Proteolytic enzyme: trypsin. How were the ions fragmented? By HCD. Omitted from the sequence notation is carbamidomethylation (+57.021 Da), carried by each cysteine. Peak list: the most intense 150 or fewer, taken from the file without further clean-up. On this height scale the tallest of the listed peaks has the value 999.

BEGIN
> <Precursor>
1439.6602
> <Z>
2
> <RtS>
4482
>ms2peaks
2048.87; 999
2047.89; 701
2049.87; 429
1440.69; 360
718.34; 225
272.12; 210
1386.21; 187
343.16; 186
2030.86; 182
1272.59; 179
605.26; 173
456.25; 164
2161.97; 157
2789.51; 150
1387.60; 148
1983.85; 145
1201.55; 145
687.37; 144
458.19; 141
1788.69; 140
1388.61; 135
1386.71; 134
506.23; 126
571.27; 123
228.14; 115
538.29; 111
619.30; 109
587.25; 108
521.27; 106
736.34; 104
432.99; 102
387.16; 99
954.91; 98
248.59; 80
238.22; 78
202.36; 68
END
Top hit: IFDDGVALPTAFEDDAGSNNSGFYDLK
Assignment confidence: uncertain
Measured neutral mass: 2877.306 Da
Assignments:
- internal GVA, 228.14
- internal DGV, 272.12
- internal DGVA, 343.16
- y4-NH3, 521.27
- y4, 538.29
- b7, 718.34
- y11, 1201.55
- y12, 1272.59
- y13, 1387.60
- y19-NH3, 2030.86
- y19, 2047.89